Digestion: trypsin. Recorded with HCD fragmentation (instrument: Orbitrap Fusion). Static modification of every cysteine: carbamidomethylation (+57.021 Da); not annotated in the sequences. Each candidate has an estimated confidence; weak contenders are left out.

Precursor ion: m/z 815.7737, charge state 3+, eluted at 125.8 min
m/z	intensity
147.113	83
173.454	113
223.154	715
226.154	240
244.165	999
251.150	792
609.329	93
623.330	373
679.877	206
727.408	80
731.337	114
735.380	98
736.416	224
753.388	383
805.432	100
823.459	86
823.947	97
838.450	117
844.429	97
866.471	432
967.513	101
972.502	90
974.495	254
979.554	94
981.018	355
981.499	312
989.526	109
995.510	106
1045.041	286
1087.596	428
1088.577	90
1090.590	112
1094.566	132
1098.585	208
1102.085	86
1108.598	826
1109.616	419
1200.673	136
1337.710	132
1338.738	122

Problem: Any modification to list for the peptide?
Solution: No, none to report.

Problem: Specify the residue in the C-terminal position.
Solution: K, lysine.

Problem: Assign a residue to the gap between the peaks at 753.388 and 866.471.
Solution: Gap: 113.083 | Match: leucine or isoleucine (L/I) | Residue mass: 113.084

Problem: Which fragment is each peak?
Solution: 147.113 -> y1, 244.165 -> y2, 974.495 -> y8, 1200.673 -> y10, 1337.710 -> y11, 251.150 -> b2, 753.388 -> b7, 866.471 -> b8, 979.554 -> b9, 1108.598 -> b10, 623.330 -> b11^2, 679.877 -> b12^2, 736.416 -> b13^2, 823.459 -> b15^2, 981.018 -> b17^2, 1045.041 -> b18^2, 226.154 -> y2-H2O, 838.450 -> y14-NH3^2, 735.380 -> b7-H2O, 1090.590 -> b10-H2O, 727.408 -> b13-H2O^2, 972.502 -> b17-NH3^2, 223.154 -> a2

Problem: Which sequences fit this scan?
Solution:
- HLSQSSLLLEHLLSSWEQIPK 99%

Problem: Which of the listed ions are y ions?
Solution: y1, y2, y8, y10 and y11.

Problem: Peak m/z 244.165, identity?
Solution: That peak, m/z 244.165, is y2: the last 2 residues (PK), charge 1+.

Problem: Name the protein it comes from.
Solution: Transmembrane protein 214 (TMEM214, Q6NUQ4), residues 410 to 430.

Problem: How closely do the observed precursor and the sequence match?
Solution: The calculated m/z comes out at 815.7761, for an error of -2.9 ppm.